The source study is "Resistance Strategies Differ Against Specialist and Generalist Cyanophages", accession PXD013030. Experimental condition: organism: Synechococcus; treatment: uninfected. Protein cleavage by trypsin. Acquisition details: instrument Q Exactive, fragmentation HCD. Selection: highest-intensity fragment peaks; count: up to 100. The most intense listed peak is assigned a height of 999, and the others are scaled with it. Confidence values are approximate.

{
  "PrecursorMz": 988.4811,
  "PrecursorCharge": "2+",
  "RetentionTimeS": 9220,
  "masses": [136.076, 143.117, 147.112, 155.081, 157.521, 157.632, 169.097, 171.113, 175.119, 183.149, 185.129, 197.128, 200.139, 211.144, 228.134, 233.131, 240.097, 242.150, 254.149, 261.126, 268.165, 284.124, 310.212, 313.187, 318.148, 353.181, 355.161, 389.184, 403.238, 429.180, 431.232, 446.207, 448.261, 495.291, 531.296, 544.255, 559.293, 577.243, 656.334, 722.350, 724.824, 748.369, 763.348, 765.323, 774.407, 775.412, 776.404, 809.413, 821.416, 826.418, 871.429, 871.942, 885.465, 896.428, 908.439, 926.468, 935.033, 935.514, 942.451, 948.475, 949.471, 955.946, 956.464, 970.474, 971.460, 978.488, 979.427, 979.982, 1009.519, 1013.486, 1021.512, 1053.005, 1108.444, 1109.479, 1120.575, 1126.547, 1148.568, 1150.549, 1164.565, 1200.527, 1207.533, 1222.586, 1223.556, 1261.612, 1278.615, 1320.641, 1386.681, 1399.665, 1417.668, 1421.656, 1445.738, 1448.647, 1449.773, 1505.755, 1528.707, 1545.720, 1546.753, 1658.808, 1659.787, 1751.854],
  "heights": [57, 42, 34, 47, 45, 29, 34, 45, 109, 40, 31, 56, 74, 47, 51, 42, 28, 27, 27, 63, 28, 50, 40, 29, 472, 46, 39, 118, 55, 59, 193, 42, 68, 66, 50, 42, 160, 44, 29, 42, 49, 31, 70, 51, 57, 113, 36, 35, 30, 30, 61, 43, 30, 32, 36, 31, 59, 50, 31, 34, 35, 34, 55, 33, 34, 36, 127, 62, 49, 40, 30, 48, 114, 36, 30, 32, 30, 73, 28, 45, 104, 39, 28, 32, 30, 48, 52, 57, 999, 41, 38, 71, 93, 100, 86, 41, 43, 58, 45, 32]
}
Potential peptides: {"GLM[Oxidation]LQPIVESESVDEDAK": "99%"}
Mods: oxidation on M3
Formula: C83H138N20O33S
Error: +1.0 ppm
Matched intensity: 52%
Bonds covered: 11 of 17
Observed mass: 1974.948 Da
Order not fixed by the main ion series: G1-L2, S10-E11, S12-V13, D14-A17
Ions assigned:
143.12	a2
147.11	y1
171.11	b2
183.15	internal PI-CO
200.14	y2-H2O
211.14	internal PI
233.13	internal LM[Oxidation]-CO
242.15	internal LQ
254.15	b3-CH4SO
261.13	internal LM[Oxidation]
310.21	internal PIV
318.15	b3
389.18	internal M[Oxidation]LQ
403.24	a4
431.23	b4
495.29	b5-CH4SO
531.30	a5
559.29	b5
577.24	y5
656.33	b6
763.35	y7
979.43	y9
979.98	precursor-NH3++
1108.44	y10
1207.53	y11
1399.67	y13-H2O
1417.67	y13
1528.71	y14-NH3
1545.72	y14
1658.81	y15